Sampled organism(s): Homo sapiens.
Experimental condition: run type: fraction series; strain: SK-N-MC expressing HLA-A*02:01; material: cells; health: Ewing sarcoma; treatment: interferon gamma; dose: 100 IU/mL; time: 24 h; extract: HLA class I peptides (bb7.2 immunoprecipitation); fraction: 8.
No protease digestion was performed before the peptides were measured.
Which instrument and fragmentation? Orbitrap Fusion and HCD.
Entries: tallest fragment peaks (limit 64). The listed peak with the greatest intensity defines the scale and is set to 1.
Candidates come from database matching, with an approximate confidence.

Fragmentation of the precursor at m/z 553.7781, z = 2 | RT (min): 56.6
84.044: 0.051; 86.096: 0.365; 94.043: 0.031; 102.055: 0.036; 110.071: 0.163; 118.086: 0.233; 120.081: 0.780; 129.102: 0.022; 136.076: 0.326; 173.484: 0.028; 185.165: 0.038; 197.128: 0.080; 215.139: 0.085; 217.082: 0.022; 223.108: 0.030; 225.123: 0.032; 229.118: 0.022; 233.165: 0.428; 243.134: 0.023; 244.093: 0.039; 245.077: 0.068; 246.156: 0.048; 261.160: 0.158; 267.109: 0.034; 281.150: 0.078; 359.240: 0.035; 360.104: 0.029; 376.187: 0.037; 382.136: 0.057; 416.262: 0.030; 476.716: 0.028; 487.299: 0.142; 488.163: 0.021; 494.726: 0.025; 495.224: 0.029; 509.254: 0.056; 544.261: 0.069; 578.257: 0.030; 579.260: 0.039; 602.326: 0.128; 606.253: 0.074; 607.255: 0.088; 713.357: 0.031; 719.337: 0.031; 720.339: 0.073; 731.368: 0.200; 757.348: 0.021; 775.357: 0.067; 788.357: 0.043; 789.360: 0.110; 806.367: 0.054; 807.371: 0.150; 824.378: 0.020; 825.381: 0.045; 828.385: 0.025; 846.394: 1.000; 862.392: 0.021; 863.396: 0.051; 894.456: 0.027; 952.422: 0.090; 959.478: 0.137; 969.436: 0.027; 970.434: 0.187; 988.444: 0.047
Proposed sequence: FLDEDQLRA (99%)
Modifications: none; Molecular formula: C48H75N13O17; Calculated mass: 1105.5404 Da; Share of listed intensity explained: 59%; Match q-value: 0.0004; From protein: CDAN1-interacting nuclease 1 (CDIN1, Q9Y2V0); Position in protein: 180-188; Protein's organism: Homo sapiens; Observed mass: 1105.542 Da
Peak annotations:
84.044: 0.051 imm. E-H2O; 86.096: 0.365 imm. L/I; 94.043: 0.031 ?; 102.055: 0.036 imm. E; 110.071: 0.163 ?; 118.086: 0.233 ?; 120.081: 0.780 imm. F; 129.102: 0.022 ?; 136.076: 0.326 ?; 173.484: 0.028 ?; 185.165: 0.038 ?; 197.128: 0.080 ?; 215.139: 0.085 ?; 217.082: 0.022 DE-CO internal; 223.108: 0.030 ?; 225.123: 0.032 ?; 229.118: 0.022 LD internal; 233.165: 0.428 a2; 243.134: 0.023 ?; 244.093: 0.039 DQ internal; 245.077: 0.068 DE internal; 246.156: 0.048 y2; 261.160: 0.158 b2; 267.109: 0.034 ?; 281.150: 0.078 ?; 359.240: 0.035 y3; 360.104: 0.029 DED internal; 376.187: 0.037 b3; 382.136: 0.057 ?; 416.262: 0.030 ?; 476.716: 0.028 ?; 487.299: 0.142 y4; 488.163: 0.021 DEDQ internal; 494.726: 0.025 ?; 495.224: 0.029 ?; 509.254: 0.056 b8 2+; 544.261: 0.069 ?; 578.257: 0.030 ?; 579.260: 0.039 ?; 602.326: 0.128 y5; 606.253: 0.074 ?; 607.255: 0.088 ?; 713.357: 0.031 y6-H2O; 719.337: 0.031 ?; 720.339: 0.073 ?; 731.368: 0.200 y6; 757.348: 0.021 ?; 775.357: 0.067 ?; 788.357: 0.043 ?; 789.360: 0.110 ?; 806.367: 0.054 ?; 807.371: 0.150 ?; 824.378: 0.020 ?; 825.381: 0.045 ?; 828.385: 0.025 y7-H2O; 846.394: 1.000 y7; 862.392: 0.021 ?; 863.396: 0.051 ?; 894.456: 0.027 ?; 952.422: 0.090 ?; 959.478: 0.137 y8; 969.436: 0.027 ?; 970.434: 0.187 ?; 988.444: 0.047 ?